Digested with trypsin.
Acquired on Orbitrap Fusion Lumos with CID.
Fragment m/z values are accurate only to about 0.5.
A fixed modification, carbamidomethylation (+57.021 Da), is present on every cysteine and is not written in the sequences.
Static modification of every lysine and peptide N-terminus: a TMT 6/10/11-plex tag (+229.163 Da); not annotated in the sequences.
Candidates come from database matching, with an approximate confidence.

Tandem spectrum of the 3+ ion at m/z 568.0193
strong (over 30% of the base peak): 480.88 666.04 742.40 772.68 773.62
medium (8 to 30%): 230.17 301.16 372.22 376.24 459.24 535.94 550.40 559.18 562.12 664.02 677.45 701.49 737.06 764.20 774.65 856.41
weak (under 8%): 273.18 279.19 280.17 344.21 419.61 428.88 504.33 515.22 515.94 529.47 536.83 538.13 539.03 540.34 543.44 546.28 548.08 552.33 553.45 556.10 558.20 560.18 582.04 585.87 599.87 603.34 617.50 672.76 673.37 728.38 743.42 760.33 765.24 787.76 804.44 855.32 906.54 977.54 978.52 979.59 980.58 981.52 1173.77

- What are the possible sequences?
  AAPASDKVQK
Estimated confidence: confident

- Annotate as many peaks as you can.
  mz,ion
273.18,a1+
301.16,b1+
344.21,a2+
372.22,b2+
376.24,y1+
480.88,y4++
504.33,y2+
540.34,b4+
550.40,b7++
562.12,p-H2O+++
582.04,y6++
599.87,b8++
603.34,y3+
617.50,y7++
664.02,b9++
666.04,y8++
701.49,y9++
742.40,b6+
743.42,b6+ 13C